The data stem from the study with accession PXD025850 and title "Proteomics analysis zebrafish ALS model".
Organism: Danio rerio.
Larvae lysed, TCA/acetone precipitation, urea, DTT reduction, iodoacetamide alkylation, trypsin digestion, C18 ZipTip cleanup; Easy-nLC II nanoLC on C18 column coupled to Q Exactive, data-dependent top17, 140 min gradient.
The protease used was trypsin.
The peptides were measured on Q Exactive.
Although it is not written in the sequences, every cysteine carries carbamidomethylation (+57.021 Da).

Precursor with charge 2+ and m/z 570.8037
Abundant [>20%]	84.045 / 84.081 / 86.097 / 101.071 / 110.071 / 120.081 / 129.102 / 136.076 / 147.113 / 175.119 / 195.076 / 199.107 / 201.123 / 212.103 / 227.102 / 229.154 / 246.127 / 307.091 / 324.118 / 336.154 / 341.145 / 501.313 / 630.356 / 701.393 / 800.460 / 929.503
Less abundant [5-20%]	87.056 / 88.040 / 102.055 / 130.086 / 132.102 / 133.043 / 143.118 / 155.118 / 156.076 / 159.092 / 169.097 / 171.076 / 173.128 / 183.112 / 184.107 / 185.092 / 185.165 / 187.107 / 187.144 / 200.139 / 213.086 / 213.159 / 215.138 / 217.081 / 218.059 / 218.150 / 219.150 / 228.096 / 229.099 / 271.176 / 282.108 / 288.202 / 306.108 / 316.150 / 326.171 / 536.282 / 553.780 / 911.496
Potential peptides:
1. NPEVAENVLR 99%
Share of listed intensity explained: 52%
Backbone bonds with an ion: 7 of 9
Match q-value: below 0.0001
Protein match: Apolipoprotein B-100 (apoba, A0A8N7T7N7)
Position in protein: 555-564
Order taken from the database: N1-P2, N7-V8
Fragment assignments: 84.045 [imm. E-H2O], 86.097 [imm. L/I], 87.056 [a1], 102.055 [imm. E], 175.119 [y1], 184.107 [a2], 185.165 [int(VL-CO)], 195.076 [b2-NH3], 199.107 [int(PE-CO)], 212.103 [b2], 213.159 [int(VL)], 227.102 [int(PE)], 271.176 [y2-NH3], 288.202 [y2], 324.118 [b3-NH3], 326.171 [int(PEV)], 341.145 [b3], 501.313 [y4], 630.356 [y5], 701.393 [y6], 800.460 [y7], 911.496 [y8-H2O], 929.503 [y8]